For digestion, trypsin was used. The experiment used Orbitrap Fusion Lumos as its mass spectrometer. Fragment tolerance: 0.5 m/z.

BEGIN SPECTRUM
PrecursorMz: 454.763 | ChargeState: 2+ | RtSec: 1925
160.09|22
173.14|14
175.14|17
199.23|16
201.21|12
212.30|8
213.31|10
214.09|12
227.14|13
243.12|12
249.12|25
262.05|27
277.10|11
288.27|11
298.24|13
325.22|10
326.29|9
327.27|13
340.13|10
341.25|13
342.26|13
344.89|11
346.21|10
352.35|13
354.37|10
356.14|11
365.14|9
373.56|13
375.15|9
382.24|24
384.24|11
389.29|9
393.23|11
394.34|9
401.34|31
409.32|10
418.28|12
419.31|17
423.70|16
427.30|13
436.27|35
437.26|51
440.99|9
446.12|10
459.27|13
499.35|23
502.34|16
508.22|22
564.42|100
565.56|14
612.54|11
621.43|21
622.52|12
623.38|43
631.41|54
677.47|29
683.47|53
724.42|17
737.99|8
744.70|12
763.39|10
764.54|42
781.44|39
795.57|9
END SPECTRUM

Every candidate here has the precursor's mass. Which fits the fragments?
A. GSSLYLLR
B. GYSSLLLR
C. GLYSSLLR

Pick A, GSSLYLLR.

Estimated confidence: 0.99
Explained peaks:
175.14,y1
288.27,y2
401.34,y3
564.42,y4
677.47,y5
764.54,y6
508.22,b5
621.43,b6
214.09,b3-H2O
565.56,y4 M+1